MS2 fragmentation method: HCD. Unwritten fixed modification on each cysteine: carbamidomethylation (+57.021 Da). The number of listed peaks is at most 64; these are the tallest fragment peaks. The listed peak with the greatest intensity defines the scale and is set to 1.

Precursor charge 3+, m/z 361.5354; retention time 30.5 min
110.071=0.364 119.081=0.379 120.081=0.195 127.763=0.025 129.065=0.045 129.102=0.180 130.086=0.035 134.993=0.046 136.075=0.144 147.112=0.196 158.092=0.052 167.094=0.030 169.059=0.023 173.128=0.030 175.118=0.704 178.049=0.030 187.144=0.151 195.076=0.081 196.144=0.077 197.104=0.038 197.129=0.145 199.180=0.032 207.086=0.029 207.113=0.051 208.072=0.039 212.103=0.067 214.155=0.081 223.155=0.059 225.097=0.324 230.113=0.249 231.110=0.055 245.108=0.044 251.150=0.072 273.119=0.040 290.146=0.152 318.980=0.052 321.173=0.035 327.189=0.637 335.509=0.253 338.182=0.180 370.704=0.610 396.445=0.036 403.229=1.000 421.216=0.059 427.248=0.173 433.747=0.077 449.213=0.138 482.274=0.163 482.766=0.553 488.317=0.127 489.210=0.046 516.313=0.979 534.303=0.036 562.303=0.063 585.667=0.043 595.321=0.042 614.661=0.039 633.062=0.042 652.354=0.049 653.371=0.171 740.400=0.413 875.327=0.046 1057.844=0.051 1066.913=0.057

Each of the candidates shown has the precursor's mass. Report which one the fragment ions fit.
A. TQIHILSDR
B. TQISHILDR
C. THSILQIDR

TQISHILDR, choice B. Matched b and y ion counts: 6 for A, 10 for B and 3 for C.

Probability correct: 99%
Assignments:
mz,ion
110.071,H immonium
158.092,y1-NH3
175.118,y1
197.104,internal-SH-CO
207.086,internal-SH-H2O
212.103,b2-H2O
223.155,internal-HI-CO
225.097,internal-SH
230.113,b2
251.150,internal-HI
273.119,y2-NH3
290.146,y2
327.189,y5++
338.182,internal-ISH
370.704,y6++
403.229,y3
427.248,y7++
482.274,y8-H2O++
482.766,y8-NH3++
516.313,y4
653.371,y5
740.400,y6